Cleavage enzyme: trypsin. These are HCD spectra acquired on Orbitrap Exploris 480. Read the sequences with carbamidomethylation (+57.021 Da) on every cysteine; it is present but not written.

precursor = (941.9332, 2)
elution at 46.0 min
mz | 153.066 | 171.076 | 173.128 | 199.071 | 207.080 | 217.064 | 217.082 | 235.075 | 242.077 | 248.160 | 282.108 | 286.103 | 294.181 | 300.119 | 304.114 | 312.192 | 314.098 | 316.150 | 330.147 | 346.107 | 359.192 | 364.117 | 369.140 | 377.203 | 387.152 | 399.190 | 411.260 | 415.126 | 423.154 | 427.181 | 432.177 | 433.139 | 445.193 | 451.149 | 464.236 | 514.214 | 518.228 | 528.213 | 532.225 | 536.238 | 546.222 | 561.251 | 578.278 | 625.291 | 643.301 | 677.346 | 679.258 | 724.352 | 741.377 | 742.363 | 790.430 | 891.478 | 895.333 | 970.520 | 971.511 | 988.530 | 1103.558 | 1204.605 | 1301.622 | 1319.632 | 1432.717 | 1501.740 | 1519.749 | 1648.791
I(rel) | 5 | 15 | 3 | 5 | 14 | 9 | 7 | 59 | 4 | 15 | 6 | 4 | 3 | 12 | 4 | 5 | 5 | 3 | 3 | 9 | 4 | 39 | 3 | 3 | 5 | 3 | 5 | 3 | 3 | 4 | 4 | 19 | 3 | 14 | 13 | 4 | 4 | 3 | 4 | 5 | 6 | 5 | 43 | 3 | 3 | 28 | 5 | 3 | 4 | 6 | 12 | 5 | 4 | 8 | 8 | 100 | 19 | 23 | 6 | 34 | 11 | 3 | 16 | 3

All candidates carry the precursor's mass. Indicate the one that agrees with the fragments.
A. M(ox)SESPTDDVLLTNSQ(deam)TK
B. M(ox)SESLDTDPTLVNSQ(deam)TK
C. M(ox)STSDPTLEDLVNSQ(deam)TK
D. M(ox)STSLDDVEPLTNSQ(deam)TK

B, i.e. M(ox)SESLDTDPTLVNSQ(deam)TK. Per candidate, the matched b and y ions number 10 for A, 19 for B, 9 for C and 8 for D.

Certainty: 99%
Peaks accounted for:
ion	m/z
y9	988.530
b2	235.075
y5	578.278
b3	364.117
y12	1319.632
y6	677.346
y11	1204.605
y10	1103.558
b4-18	433.139
y14	1519.749
y2	248.160
b2-64	171.076
b4	451.149
a2	207.080
y4	464.236
y7	790.430
b3-64	300.119
y13	1432.717
b2-18	217.064
b3-18	346.107
y9-18	970.520
y9-17	971.511
internal-SE	217.082
y12-18	1301.622
b5-18	546.222
internal-SE-18	199.071
b6	679.258
b4-64	387.152
y5-17	561.251
y8	891.478
internal-PTLV	411.260
internal-PTL	312.192
internal-SES-18	286.103
internal-SES	304.114
b8	895.333
y3-18	359.192
y15	1648.791
internal-SLD	316.150
y14-18	1501.740
a4	423.154
internal-PTL-18	294.181
internal-ESLD	445.193
y3	377.203